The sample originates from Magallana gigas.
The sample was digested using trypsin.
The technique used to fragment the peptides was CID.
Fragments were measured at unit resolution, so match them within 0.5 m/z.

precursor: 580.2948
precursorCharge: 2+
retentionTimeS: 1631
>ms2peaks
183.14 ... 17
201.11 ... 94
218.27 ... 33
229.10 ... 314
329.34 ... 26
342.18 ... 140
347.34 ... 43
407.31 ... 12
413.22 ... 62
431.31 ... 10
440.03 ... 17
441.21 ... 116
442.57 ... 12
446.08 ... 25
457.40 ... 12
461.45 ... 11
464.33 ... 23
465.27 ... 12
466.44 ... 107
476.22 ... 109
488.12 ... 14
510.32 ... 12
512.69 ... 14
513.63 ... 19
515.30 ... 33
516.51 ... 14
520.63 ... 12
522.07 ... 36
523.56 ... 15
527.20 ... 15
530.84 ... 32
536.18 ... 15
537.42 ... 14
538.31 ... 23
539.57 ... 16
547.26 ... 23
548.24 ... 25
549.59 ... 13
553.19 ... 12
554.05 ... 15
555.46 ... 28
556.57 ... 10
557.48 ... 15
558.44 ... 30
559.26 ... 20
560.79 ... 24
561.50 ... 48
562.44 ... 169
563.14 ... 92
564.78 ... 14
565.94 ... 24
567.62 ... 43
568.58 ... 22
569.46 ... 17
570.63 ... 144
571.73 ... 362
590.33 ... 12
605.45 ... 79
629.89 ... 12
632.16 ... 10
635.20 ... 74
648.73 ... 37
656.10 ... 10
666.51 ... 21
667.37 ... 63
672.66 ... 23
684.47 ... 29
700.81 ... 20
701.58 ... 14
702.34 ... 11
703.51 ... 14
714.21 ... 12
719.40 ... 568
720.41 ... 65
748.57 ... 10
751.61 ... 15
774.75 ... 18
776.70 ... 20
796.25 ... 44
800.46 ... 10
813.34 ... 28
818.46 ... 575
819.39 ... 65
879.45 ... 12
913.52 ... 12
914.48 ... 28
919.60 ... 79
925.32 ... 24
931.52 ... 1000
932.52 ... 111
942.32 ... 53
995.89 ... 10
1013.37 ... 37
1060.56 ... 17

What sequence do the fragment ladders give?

Converting the precursor at m/z 580.2948 (2+) to neutral mass gives 1158.575 Da.

y ladder, read from the C-terminal end, beginning with water plus a proton (19.018):
y2 218.27: +199.25 = a mass that would fit A + K/Q
y3 347.34: +129.07 = E
y4 476.22: +128.88 = E
y5 605.45: +129.23 = E
y6 719.40: +113.95 = N
y7 818.46: +99.06 = V
y8 931.52: +113.06 = L/I
Intact peptide (MH+) less the final y ion: 228.06 = a mass that would fit D + L/I, or E + V, or M + P, or N + N

Stepping through the b ions from the N-terminus, beginning from a proton (1.007):
b2 229.10: +228.09 = a mass that would fit D + L/I, or E + V, or M + P, or N + N
b3 342.18: +113.08 = L/I
b4 441.21: +99.03 = V
b5 555.46: +114.25 = N
b6 684.47: +129.01 = E
b7 813.34: +128.87 = E
b8 942.32: +128.98 = E
b9 1013.37: +71.05 = A
Last b -> MH+ - H2O (whole peptide): 128.20 = K/Q

These steps get as far as <gap 228.09>LVNEEEA(K/Q), leaving the gaps open. Mass does not tell L from I, so L stands for either.

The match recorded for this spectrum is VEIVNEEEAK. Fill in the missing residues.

VE accounts for the 228.09 gap (calc. 228.111).
The peptide's calculated mass is 1158.577 Da.

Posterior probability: 0.99
Peak identities: a2 or y2-NH3 = 201.11, y2 = 218.27, b2 = 229.10, b3 = 342.18, y3 = 347.34, a4 = 413.22, b4 = 441.21, y8^2+ = 466.44, y4 = 476.22, y9^2+ = 530.84, b5-NH3 = 538.31, b5 = 555.46, b5 isotope = 556.57, prec-H2O^2+ = 571.73, y5 = 605.45, b6-NH3 = 667.37, b6 = 684.47, y6 = 719.40, y6 isotope = 720.41, b7-NH3 = 796.25, b7 = 813.34, y7 = 818.46, y7 isotope = 819.39, b8-NH3 = 925.32, y8 = 931.52, y8 isotope = 932.52, b8 = 942.32, b9 = 1013.37